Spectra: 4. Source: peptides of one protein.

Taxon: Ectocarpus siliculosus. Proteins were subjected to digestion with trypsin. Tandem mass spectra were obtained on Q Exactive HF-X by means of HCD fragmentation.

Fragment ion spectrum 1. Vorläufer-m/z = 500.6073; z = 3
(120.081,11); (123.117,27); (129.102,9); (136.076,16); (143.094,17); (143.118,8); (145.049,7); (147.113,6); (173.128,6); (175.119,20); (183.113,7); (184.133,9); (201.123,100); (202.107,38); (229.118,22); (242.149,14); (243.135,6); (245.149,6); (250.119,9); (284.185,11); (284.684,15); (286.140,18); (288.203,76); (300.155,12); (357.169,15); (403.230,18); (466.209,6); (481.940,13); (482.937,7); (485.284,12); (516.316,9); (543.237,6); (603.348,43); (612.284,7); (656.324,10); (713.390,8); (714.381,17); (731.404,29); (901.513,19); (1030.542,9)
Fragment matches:
175.119: y1
288.203: y2
403.230: y3
516.316: y4
603.348: y5
731.404: y6
901.513: y8
229.118: b2
286.140: b3
656.324: b7
713.390: y6-H2O
714.381: y6-NH3
201.123: a2
242.149: IQ internal
243.135: IE internal
300.155: IEG internal
What it could be: {"DLGAIEGIQSLDIR": 0.99}

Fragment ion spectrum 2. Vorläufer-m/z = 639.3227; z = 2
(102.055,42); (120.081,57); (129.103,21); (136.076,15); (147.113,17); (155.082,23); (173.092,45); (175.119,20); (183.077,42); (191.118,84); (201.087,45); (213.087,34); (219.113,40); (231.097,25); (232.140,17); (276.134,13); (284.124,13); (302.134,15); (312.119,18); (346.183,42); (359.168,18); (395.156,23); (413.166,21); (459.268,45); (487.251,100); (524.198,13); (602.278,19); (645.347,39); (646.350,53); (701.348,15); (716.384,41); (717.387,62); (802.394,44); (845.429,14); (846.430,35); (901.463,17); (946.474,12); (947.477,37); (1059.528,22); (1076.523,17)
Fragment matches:
147.113: y1
487.251: y4
602.278: y5
701.348: y6
802.394: y7
901.463: y8
1059.528: y10
219.113: b2
276.134: b3
129.103: y1-H2O
359.168: b4-H2O
191.118: a2
120.081: immonium F
What it could be: {"AFGTVTVDPQDK": 0.99}
Probable second peptide in the scan: EAETEAWINGR (2+), giving y1 175.119, b2 201.087, y2 232.140, y3 346.183, y4 459.268, y5 645.347, y6 716.384, y7 845.429, y8 946.474

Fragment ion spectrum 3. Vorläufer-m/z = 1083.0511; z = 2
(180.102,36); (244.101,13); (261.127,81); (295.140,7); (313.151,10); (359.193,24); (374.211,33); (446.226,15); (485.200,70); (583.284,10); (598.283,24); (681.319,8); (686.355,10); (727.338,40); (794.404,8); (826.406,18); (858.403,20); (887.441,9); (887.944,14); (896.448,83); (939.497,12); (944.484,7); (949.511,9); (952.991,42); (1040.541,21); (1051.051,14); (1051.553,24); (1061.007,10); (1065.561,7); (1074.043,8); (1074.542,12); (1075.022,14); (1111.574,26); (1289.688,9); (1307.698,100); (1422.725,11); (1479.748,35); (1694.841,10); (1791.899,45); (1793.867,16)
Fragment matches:
359.193: y3
446.226: y4
583.284: y5
727.338: y7
826.406: y8
939.497: y9
1040.541: y10
1111.574: y11
1307.698: y13
1422.725: y14
1479.748: y15
1694.841: y17
1791.899: y18
896.448: y18++
952.991: y19++
261.127: b2
374.211: b3
686.355: b6
858.403: b8
1289.688: y13-H2O
887.441: y18-H2O++
944.484: y19-NH3++
794.404: b8-CH4SO
1051.051: prec-CH4SO++
1074.043: prec-H2O++
1074.542: prec-NH3++
295.140: PSQ-H2O internal
313.151: PSQ internal
485.200: PSQGD internal
887.944: y18-H2O++ isotope
1051.553: prec-CH4SO++ isotope
What it could be: {"LM(ox)LPSQGDPVATLVGSHSPDK": 0.99}

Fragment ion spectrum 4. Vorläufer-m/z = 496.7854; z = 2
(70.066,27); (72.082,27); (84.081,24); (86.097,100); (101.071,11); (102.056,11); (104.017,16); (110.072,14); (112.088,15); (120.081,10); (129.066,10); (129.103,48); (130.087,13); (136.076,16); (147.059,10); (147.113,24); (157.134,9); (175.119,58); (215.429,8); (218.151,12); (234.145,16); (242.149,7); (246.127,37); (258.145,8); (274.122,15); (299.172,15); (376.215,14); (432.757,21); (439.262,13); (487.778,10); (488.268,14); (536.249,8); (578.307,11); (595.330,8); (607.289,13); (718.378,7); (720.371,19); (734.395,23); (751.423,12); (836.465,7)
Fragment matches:
175.119: y1
595.330: y4
751.423: y6
376.215: y6++
432.757: y7++
129.066: b2
242.149: b3
299.172: b4
578.307: y4-NH3
734.395: y6-NH3
101.071: a2
487.778: prec-H2O++
488.268: prec-NH3++
258.145: GVT internal
72.082: immonium V
86.097: immonium L/I
112.088: immonium R-NH3
136.076: immonium Y
What it could be: {"GAIGVTYRR": 0.99}

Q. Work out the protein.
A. Uncharacterized protein (Esi_0008_0242, D7G778).

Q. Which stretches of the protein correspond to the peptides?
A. DLGAIEGIQSLDIR (36-49), AFGTVTVDPQDK (91-102), LMLPSQGDPVATLVGSHSPDK (183-203), GAIGVTYRR (224-232).

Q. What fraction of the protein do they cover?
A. In residues: 56 of 297, or 19%.